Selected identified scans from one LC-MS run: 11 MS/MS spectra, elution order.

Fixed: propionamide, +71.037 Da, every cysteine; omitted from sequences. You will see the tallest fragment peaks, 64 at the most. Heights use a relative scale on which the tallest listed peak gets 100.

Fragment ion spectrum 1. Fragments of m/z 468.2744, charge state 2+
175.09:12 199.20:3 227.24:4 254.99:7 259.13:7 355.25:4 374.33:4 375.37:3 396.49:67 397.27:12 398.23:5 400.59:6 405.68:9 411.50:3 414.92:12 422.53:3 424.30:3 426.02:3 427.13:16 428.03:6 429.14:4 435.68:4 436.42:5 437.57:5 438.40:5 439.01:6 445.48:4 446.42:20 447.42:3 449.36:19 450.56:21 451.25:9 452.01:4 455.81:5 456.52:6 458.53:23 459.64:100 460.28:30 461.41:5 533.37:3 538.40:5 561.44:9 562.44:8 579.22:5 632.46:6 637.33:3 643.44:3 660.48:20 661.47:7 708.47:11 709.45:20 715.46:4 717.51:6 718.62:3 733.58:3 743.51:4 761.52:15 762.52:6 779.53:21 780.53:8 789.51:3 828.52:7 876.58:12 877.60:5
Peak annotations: 175.09 y1; 459.64 precursor-H2O++; 533.37 a5; 538.40 y4; 561.44 b5; 632.46 a6; 643.44 b6-NH3; 660.48 b6; 661.47 b6 isotope; 708.47 y6; 743.51 b7-H2O; 761.52 b7; 779.53 y7; 780.53 y7 isotope
Leading candidate: RAAVYVTR [99%]

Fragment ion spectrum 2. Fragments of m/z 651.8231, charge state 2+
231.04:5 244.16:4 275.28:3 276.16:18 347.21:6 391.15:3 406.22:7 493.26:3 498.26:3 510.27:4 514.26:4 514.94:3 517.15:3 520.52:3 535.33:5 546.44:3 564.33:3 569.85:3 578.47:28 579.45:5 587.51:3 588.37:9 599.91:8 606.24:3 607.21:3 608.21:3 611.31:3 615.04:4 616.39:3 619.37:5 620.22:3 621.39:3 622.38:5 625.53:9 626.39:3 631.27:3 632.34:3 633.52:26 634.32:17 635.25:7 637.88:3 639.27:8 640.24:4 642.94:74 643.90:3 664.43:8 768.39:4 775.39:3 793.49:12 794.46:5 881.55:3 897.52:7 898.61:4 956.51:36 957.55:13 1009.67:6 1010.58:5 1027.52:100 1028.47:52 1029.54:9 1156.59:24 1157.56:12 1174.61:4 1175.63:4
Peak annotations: 275.28 y2; 276.16 b2; 347.21 b3; 406.22 y3; 493.26 b4-NH3; 510.27 b4; 514.26 y8++; 535.33 y4; 578.47 y9++; 621.39 b5-H2O; 622.38 b5-NH3; 639.27 b5; 640.24 b5 isotope; 642.94 precursor-H2O++; 664.43 y5; 768.39 b6; 775.39 y6-H2O; 793.49 y6; 794.46 y6 isotope; 897.52 b7; 898.61 b7 isotope; 956.51 y7; 957.55 y7 isotope; 1027.52 y8; 1156.59 b9; 1157.56 b9 isotope
Leading candidate: FKAYEEEMKK [99%]

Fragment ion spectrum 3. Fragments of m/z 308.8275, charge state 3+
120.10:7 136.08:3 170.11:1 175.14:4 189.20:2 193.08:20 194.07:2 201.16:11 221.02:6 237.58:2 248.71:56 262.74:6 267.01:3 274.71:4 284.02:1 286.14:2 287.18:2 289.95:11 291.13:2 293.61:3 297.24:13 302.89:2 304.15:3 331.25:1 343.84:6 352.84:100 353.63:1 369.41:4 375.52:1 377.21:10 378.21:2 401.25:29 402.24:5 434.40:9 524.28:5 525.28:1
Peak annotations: 120.10 imm. F; 136.08 imm. Y; 175.14 y1; 193.08 a2; 201.16 y3++; 221.02 b2; 262.74 b4++; 274.71 y4++; 286.14 y2-H2O; 289.95 y6+++; 304.15 y2; 343.84 y5-H2O++; 352.84 y5++; 377.21 b3; 378.21 b3 isotope; 401.25 y3; 402.24 y3 isotope; 434.40 y6++; 524.28 b4; 525.28 b4 isotope
Leading candidate: GYRFPER [99%]

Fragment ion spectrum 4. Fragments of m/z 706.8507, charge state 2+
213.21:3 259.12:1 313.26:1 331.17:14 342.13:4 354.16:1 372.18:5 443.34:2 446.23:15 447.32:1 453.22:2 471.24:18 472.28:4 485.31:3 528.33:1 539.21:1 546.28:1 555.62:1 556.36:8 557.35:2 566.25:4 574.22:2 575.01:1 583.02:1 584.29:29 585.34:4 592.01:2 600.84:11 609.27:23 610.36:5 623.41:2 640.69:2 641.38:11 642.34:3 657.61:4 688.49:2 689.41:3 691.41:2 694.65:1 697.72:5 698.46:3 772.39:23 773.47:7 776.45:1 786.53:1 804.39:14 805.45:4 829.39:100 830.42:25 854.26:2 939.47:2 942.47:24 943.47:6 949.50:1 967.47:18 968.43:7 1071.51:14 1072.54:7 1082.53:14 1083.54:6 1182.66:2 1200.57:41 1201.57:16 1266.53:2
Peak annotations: 213.21 b2; 331.17 y3; 342.13 b3; 446.23 y4; 447.32 y4 isotope; 471.24 b4; 472.28 b4 isotope; 556.36 a5; 566.25 b5-H2O; 584.29 b5; 585.34 b5 isotope; 600.84 y10++; 609.27 y5; 610.36 y5 isotope; 623.41 b6-H2O; 641.38 b6; 642.34 b6 isotope; 657.61 y11++; 772.39 y6; 773.47 y6 isotope; 804.39 b7; 805.45 b7 isotope; 829.39 y7; 830.42 y7 isotope; 942.47 y8; 943.47 y8 isotope; 949.50 b8-H2O; 967.47 b8; 968.43 b8 isotope; 1071.51 y9; 1072.54 y9 isotope; 1082.53 b9; 1083.54 b9 isotope; 1182.66 y10-H2O; 1200.57 y10; 1201.57 y10 isotope
Leading candidate: VIEEIGYYDPSK [99%]

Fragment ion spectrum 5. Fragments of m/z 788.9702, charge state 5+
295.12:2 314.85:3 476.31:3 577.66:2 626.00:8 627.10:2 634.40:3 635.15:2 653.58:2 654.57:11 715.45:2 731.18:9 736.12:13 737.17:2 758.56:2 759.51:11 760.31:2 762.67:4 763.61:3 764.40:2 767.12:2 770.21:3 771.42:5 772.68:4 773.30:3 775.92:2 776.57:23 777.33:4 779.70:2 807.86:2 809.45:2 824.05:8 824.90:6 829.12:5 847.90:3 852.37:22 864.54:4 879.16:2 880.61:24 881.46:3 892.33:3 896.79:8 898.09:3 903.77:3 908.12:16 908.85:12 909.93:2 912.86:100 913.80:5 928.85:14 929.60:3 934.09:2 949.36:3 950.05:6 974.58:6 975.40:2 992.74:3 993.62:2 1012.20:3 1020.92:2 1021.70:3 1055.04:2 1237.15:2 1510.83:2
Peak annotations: 295.12 b2; 314.85 y5++; 626.00 y11++; 654.57 y12++; 736.12 y13++; 829.12 y15++; 880.61 y25+++; 908.12 b7; 928.85 b17++ or y27+++; 992.74 b18++
Leading candidate: FM[+15.9949]ELLEEIHGSGRPGEGQGPM[+15.9949]GEYGPPPSEDLPSRR [90%]

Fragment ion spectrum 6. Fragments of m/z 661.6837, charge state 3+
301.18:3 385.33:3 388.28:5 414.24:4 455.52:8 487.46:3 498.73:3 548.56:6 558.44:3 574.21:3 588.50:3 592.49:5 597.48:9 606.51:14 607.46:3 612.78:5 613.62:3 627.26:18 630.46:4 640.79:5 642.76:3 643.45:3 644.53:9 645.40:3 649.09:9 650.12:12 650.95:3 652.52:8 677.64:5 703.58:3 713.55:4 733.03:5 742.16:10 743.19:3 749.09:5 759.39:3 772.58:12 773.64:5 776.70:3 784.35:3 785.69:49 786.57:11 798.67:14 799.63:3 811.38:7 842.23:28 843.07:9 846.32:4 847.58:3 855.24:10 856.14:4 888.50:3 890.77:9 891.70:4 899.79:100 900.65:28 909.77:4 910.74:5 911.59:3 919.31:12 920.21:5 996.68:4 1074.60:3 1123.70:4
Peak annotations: 301.18 b3; 388.28 y3; 414.24 b4; 455.52 y8++; 487.46 y4; 548.56 y10++; 558.44 y5; 597.48 b11-H2O++; 606.51 b11++; 630.46 b6; 713.55 b13++; 742.16 y13++; 749.09 b14++; 759.39 b7; 772.58 y7; 773.64 y7 isotope; 785.69 y14++; 798.67 b15++; 842.23 y15++; 855.24 b16++; 888.50 b8; 899.79 y16++; 919.31 b17++; 996.68 y9; 1074.60 b10
Leading candidate: GKDLSEEEVSHITAVLQK [99%]

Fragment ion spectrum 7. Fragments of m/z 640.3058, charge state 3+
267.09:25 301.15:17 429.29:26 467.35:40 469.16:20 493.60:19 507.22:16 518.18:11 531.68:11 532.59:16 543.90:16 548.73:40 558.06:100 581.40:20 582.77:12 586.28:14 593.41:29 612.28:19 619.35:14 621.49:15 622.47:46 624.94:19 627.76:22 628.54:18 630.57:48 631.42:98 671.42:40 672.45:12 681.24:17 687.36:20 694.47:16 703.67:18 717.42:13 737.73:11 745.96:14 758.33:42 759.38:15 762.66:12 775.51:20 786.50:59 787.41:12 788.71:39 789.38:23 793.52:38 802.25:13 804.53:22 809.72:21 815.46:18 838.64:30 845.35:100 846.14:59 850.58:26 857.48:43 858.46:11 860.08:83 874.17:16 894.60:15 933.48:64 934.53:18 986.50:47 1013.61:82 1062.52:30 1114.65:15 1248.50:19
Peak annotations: 301.15 y3; 429.29 y4; 467.35 y8++; 531.68 y9++; 581.40 y10++; 612.28 b6-H2O; 624.94 b11++; 671.42 y6; 672.45 y6 isotope; 681.24 b12++; 745.96 b13++; 758.33 b7; 759.38 b7 isotope; 786.50 y7; 787.41 y7 isotope; 838.64 b15++; 857.48 b8; 858.46 b8 isotope; 860.08 y15++; 933.48 y8; 934.53 y8 isotope; 986.50 b9; 1062.52 y9; 1248.50 b11
Leading candidate: SLDEGQQVEFDIEQGPK [99%]

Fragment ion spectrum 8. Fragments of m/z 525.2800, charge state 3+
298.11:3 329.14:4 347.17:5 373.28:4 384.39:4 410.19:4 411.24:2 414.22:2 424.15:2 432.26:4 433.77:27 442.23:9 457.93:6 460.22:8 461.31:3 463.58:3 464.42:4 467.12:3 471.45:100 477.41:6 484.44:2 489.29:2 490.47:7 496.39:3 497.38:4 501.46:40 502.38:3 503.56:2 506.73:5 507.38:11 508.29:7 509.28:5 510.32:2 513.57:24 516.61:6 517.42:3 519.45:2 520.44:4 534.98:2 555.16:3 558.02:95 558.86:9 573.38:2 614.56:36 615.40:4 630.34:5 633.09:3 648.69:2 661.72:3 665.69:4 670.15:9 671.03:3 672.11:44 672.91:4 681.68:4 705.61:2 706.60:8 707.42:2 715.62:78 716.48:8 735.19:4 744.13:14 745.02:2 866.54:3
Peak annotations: 347.17 b4; 442.23 b5-H2O; 460.22 b5; 461.31 b5 isotope; 501.46 y9++; 558.02 y10++; 573.38 b6; 614.56 y11++; 630.34 y6; 672.11 y12++; 715.62 y13++; 744.13 y14++
Leading candidate: SGSDIISFHIEALGK [99%]

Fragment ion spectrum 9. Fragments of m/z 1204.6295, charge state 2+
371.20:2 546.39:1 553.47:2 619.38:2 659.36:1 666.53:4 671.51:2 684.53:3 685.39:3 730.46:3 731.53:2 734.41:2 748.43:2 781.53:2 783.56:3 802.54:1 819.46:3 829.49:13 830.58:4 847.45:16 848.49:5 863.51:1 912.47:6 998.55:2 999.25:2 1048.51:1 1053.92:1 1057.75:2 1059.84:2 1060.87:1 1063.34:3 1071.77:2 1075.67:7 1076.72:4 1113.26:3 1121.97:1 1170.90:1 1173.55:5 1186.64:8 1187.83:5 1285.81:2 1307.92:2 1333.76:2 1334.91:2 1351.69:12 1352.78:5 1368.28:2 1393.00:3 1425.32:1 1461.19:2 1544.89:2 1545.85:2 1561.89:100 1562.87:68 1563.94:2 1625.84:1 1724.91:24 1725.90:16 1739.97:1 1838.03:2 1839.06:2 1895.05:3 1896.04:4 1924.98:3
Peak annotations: 666.53 b7-H2O; 684.53 b7; 783.56 y7; 819.46 a8; 829.49 b8-H2O; 830.58 b8-H2O isotope; 847.45 b8; 848.49 b8 isotope; 912.47 y8; 998.55 y17++; 1057.75 b10; 1063.34 y18++; 1075.67 y9; 1076.72 y9 isotope; 1351.69 y11; 1352.78 y11 isotope; 1561.89 y13; 1562.87 y13 isotope; 1625.84 b14; 1724.91 y14; 1725.90 y14 isotope; 1739.97 b15; 1838.03 y15; 1839.06 y15 isotope; 1895.05 y16; 1896.04 y16 isotope; 1924.98 b17
Leading candidate: LAVETGLYPIFEYENGQLVPR [99%]

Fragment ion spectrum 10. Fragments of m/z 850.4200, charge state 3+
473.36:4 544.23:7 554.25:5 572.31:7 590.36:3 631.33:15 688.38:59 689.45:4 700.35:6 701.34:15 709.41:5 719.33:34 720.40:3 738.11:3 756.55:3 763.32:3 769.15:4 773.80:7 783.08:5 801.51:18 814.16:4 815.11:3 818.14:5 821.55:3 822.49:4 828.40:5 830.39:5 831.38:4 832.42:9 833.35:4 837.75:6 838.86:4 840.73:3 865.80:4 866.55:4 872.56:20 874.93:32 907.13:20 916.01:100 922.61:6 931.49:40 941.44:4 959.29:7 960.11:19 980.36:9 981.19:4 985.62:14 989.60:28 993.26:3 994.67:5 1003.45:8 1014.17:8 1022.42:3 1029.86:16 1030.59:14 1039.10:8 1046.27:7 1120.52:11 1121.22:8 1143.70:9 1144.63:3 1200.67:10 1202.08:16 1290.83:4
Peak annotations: 473.36 y3; 572.31 b5; 631.33 y5; 688.38 y6; 689.45 y6 isotope; 701.34 b6-H2O; 709.41 b12++; 719.33 b6; 720.40 b6 isotope; 783.08 b13++; 801.51 y7; 872.56 y8; 874.93 b15++; 907.13 y16-H2O++; 916.01 y16++; 931.49 b16++; 960.11 b17++; 985.62 y9; 989.60 y17++; 1003.45 b18++; 1039.10 b19++; 1046.27 y18++; 1120.52 b20++
Leading candidate: ESLELFPEDQQTFLALGSAYYK [90%]

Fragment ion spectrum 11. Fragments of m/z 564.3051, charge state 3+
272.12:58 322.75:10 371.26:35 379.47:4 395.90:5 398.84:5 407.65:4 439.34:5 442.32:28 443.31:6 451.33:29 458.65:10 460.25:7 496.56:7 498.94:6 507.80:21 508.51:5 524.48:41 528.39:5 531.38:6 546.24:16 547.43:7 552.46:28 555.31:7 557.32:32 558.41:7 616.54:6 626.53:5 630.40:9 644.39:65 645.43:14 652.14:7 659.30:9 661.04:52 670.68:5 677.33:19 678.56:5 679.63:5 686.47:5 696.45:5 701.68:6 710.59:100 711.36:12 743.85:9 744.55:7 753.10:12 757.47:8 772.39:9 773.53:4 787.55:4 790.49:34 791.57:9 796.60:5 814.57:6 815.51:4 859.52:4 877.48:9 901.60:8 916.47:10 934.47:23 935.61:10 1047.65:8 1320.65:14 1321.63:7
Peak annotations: 272.12 y2; 322.75 y6++; 371.26 y3; 398.84 y8-H2O++; 407.65 y8++; 439.34 b8++; 442.32 y4; 443.31 y4 isotope; 451.33 y9++; 498.94 y10-H2O++; 507.80 y10++; 524.48 b10++; 546.24 b5-H2O; 547.43 b5-H2O isotope; 555.31 y11-H2O++; 557.32 y5; 558.41 y5 isotope; 644.39 y6; 645.43 y6 isotope; 659.30 b6-H2O; 661.04 b13++; 677.33 b6; 679.63 y13++; 710.59 b14++; 743.85 y14-H2O++; 753.10 y14++; 757.47 y7; 772.39 b7-H2O; 773.53 b7-H2O isotope; 787.55 y15-H2O++; 790.49 b7; 791.57 b7 isotope; 796.60 y15++; 814.57 y8; 815.51 y8 isotope; 859.52 b8-H2O; 877.48 b8; 901.60 y9; 916.47 b9-H2O; 934.47 b9; 935.61 b9 isotope; 1047.65 b10; 1320.65 b13; 1321.63 b13 isotope
Leading candidate: VSFTELLSGLSDAVPR [99%]

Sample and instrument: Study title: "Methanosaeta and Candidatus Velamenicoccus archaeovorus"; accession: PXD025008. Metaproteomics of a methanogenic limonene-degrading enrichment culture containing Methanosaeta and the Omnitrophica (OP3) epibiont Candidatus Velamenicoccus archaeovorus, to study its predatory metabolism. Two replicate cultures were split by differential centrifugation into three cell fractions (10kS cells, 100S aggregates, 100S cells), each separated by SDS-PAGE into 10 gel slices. Sample details: run type: fraction series; organism: Methanosaeta and Candidatus Velamenicoccus archaeovorus (enrichment culture); material: cells; medium: methanogenic medium with limonene as carbon source; extract: 10 000 S pellet (10kS cells); fraction: gel slice 10. The protease used was trypsin. Setup: LTQ Orbitrap Velos, CID. The fragment scans are low resolution (about ±0.5 m/z).